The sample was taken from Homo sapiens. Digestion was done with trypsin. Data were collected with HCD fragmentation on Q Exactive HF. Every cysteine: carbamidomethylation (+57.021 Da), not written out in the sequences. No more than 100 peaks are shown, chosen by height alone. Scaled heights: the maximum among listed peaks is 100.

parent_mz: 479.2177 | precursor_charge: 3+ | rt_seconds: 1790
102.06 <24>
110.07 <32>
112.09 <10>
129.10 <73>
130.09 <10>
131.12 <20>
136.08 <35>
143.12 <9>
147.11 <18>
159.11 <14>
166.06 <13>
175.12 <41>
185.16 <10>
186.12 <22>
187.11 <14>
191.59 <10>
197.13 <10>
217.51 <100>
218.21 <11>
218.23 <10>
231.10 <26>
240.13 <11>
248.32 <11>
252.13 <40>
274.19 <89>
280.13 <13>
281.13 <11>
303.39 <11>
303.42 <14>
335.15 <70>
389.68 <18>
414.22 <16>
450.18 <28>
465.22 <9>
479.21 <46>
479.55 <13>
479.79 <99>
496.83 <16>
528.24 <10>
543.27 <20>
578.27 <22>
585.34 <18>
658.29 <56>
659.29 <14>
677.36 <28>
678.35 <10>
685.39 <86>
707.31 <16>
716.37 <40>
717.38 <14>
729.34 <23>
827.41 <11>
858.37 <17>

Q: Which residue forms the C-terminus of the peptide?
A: The residue is arginine (R).

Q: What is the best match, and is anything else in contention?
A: RAWEDAEKDCR [99%]

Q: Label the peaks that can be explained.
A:
175.12,y_1
335.15,y_2
450.18,y_3
578.27,y_4
707.31,y_5
389.68,y_6(2+)
414.22,b_3
543.27,b_4
658.29,b_5
729.34,b_6
858.37,b_7
479.21,precursor(3+)
102.06,imm. E
112.09,imm. R-NH3
479.55,precursor(3+) 13C
659.29,b_5 13C